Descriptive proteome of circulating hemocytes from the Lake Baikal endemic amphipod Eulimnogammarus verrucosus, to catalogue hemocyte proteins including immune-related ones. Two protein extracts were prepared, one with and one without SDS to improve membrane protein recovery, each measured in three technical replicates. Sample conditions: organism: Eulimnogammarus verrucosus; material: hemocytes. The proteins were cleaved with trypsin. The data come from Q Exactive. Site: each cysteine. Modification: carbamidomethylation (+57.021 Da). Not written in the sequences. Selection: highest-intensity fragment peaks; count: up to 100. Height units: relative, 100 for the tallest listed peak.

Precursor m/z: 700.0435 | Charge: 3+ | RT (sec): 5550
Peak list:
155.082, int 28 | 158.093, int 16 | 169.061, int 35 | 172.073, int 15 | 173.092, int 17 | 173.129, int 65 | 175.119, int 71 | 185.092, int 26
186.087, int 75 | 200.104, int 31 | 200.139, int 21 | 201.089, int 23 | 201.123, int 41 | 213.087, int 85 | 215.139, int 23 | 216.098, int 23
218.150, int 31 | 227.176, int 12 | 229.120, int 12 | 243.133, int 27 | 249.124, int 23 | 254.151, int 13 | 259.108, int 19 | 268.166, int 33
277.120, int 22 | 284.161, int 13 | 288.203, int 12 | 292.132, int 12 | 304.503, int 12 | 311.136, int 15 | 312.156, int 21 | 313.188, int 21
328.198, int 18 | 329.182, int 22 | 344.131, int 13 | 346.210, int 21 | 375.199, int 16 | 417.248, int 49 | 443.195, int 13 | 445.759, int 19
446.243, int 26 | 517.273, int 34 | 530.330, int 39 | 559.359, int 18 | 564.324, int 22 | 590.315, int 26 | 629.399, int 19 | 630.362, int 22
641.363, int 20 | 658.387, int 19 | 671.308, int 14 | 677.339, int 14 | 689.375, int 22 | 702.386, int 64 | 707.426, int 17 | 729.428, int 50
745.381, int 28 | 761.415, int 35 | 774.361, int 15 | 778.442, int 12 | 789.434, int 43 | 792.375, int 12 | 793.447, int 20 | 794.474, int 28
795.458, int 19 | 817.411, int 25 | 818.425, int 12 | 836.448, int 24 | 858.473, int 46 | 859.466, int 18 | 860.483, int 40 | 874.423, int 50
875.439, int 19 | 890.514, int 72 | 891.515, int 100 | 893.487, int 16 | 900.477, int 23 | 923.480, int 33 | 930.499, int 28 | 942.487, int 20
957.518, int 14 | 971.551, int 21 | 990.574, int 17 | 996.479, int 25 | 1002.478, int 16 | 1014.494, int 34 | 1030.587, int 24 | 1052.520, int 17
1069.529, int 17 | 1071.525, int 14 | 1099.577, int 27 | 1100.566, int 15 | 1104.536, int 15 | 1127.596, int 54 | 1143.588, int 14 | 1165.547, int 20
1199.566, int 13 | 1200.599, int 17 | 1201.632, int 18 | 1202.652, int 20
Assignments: 186.087 = b2, 729.428 = y7, 417.248 = y4, 858.473 = y8, 201.123 = y2-17, 530.330 = y5, 169.061 = b2-17, 1014.494 = b9, 218.150 = y2, 996.479 = b9-18, 900.477 = y16^2+, 329.182 = y3-17, 971.551 = y9, 200.139 = y2-18, 346.210 = y3, 313.188 = int. AQL, 641.363 = y6-17, 658.387 = y6, 328.198 = y3-18, 158.093 = a2, 778.442 = y14^2+
Peptide call: ANLEDDRLSILEAQLAQAK, probability 99%
Modifications: none | Elemental formula: C89H152N26O32 | Theoretical neutral mass: 2097.1066 Da | Explained intensity: 24% | Cleavages seen: 12 of 18 | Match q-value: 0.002 | Neutral mass: 2097.109 Da | Order not fixed by the main ion series: A1-N2, E4-D5, D6-S9, A18-K19